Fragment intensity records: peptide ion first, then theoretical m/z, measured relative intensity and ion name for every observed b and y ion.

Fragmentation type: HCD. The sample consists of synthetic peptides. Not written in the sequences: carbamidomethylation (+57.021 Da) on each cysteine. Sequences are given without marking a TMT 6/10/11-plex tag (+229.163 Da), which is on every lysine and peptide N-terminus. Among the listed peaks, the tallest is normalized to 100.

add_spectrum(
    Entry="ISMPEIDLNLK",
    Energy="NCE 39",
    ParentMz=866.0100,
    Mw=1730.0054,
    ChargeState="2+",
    ions={343.254: (74, "b1"), 376.276: (63, "y1"), 430.286: (100, "b2"), 489.360: (30, "y2"), 561.327: (53, "b3"), 585.850: (2, "y8^2"), 603.403: (24, "y3"), 658.380: (2, "b4"), 716.487: (39, "y4"), 787.422: (17, "b5"), 831.514: (14, "y5"), 900.506: (6, "b6"), 944.598: (9, "y6"), 1015.533: (19, "b7"), 1073.640: (2, "y7"), 1128.617: (3, "b8"), 1170.693: (24, "y8"), 1242.660: (6, "b9"), 1301.734: (3, "y9"), 1355.744: (2, "b10"), 1388.766: (7, "y10")}
)

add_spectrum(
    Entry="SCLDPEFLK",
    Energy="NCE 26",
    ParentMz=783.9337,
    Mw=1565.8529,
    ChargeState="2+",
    ions={317.202: (4, "b1"), 376.276: (9, "y1"), 477.233: (3, "b2"), 489.360: (4, "y2"), 590.317: (4, "b3"), 636.428: (6, "y3"), 705.344: (100, "b4"), 862.524: (95, "y5"), 931.439: (4, "b6"), 977.551: (4, "y6"), 1090.635: (1, "y7"), 1191.592: (5, "b8"), 1250.665: (1, "y8")}
)

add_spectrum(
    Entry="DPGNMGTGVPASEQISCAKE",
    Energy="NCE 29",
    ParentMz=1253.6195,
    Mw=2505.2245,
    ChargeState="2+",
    ions={345.197: (100, "b1"), 442.250: (3, "b2"), 499.271: (4, "b3"), 505.318: (12, "y2"), 576.355: (11, "y3"), 613.314: (15, "b4"), 724.866: (4, "y11^2"), 736.386: (11, "y4"), 744.355: (18, "b5"), 801.376: (8, "b6"), 823.418: (28, "y5"), 902.424: (13, "b7"), 936.502: (8, "y6"), 959.445: (17, "b8"), 1058.514: (90, "b9"), 1064.561: (11, "y7"), 1081.525: (40, "y19^2"), 1155.567: (3, "b10"), 1180.093: (29, "b19^2"), 1193.603: (5, "y8"), 1226.604: (8, "b11"), 1280.635: (12, "y9"), 1313.636: (3, "b12"), 1351.672: (4, "y10"), 1442.678: (6, "b13"), 1448.725: (89, "y11"), 1547.794: (4, "y12"), 1570.737: (3, "b14"), 1604.815: (8, "y13"), 1683.821: (4, "b15"), 1705.863: (3, "y14"), 1762.884: (7, "y15")}
)

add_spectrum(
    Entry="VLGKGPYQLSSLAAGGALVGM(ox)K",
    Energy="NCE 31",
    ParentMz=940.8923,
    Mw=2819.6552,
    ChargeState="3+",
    ions={329.239: (10, "b1"), 376.276: (17, "y1"), 428.805: (2, "b4^2"), 442.323: (8, "b2"), 489.286: (2, "y8^2"), 523.311: (8, "y2"), 524.805: (3, "y9^2"), 580.333: (39, "y3"), 587.373: (7, "b7^2"), 651.403: (25, "b8^2"), 679.401: (20, "y4"), 707.945: (29, "b9^2"), 751.461: (29, "b10^2"), 792.485: (17, "y5"), 794.977: (37, "b11^2"), 851.519: (63, "b12^2"), 863.522: (7, "y6"), 887.037: (100, "b13^2"), 920.544: (15, "y7"), 922.556: (83, "b14^2"), 951.067: (31, "b15^2"), 977.565: (47, "y8"), 979.577: (31, "b16^2"), 1015.096: (51, "b17^2"), 1048.602: (32, "y9"), 1071.638: (41, "b18^2"), 1119.639: (31, "y10"), 1121.172: (34, "b19^2"), 1149.683: (8, "b20^2"), 1190.177: (8, "y20^2"), 1223.201: (3, "b21^2"), 1232.723: (7, "y11"), 1246.719: (10, "y21^2"), 1319.755: (5, "y12"), 1406.787: (8, "y13"), 1414.882: (3, "b9"), 1501.914: (3, "b10"), 1519.872: (3, "y14"), 1773.068: (3, "b13")}
)

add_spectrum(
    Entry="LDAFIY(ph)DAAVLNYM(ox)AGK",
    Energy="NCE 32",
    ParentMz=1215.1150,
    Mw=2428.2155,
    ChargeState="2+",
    ions={343.254: (28, "b1"), 376.276: (24, "y1"), 433.297: (33, "y2"), 458.281: (100, "b2"), 504.334: (33, "y3"), 529.318: (45, "b3"), 606.336: (2, "y9^2"), 651.370: (13, "y4"), 676.387: (51, "b4"), 789.471: (36, "b5"), 814.433: (12, "y5"), 928.476: (18, "y6"), 1032.500: (12, "b6"), 1041.560: (23, "y7"), 1140.628: (8, "y8"), 1147.527: (46, "b7"), 1211.666: (8, "y9"), 1282.703: (18, "y10"), 1289.602: (27, "b9"), 1388.670: (30, "b10"), 1397.730: (5, "y11"), 1501.754: (10, "b11"), 1615.797: (7, "b12"), 1640.759: (6, "y12"), 1753.843: (2, "y13"), 1778.860: (3, "b13"), 1900.912: (2, "y14"), 1971.949: (3, "y15")}
)

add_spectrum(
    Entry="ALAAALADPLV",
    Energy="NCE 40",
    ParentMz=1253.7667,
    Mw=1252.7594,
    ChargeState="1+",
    ions={231.170: (2, "y2"), 301.207: (76, "b1"), 328.223: (3, "y3"), 414.291: (76, "b2"), 485.328: (98, "b3"), 556.366: (100, "b4"), 627.403: (62, "b5"), 740.487: (12, "b6"), 811.524: (3, "b7"), 926.551: (5, "b8")}
)